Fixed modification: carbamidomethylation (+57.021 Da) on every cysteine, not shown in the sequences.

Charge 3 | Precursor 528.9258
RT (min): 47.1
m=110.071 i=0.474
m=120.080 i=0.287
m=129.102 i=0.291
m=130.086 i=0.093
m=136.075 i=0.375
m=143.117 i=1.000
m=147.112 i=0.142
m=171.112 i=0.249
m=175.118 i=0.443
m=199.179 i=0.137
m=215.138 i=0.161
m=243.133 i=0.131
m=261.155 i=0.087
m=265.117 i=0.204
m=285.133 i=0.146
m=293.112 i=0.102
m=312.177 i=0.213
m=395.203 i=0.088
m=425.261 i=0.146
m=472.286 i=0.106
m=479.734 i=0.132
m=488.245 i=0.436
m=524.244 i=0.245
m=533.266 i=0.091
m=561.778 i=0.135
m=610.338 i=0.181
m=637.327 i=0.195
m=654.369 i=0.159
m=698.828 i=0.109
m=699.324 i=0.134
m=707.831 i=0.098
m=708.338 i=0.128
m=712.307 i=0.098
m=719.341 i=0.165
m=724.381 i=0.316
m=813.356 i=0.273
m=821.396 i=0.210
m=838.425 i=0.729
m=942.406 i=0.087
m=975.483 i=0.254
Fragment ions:
  110.071 imm. H
  120.080 imm. F
  136.075 imm. Y
  143.117 a2
  171.112 b2
  175.118 y1
  215.138 LE-CO internal
  243.133 LE internal
  265.117 EY-CO internal
  285.133 FH internal
  293.112 EY internal
  312.177 y2
  425.261 y3
  479.734 y8-NH3++
  488.245 y8++
  561.778 y9++
  610.338 y5
  698.828 y11-H2O++
  699.324 y11-NH3++
  707.831 y11++
  708.338 y11++ M+1
  724.381 y6
  821.396 y7-NH3
  838.425 y7
  975.483 y8
First choice: GLEYFHNNGQIHR
Certainty: almost certain
Chemical formula: C70H101N23O20 | Calculated mass: 1583.7593 Da | Precursor error: -2.4 ppm | Bond coverage: 9 of 12 | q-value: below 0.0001 | From protein: non-specific serine/threonine protein kinase (MEDL_63647, A0A8S3V6C4) | Position in protein: 94-106

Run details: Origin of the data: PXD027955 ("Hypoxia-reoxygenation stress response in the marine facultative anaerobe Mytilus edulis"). Material from Mytilus edulis was analysed. Enzymatic digestion was performed using trypsin. The mass spectrometer used for acquisition was Q Exactive.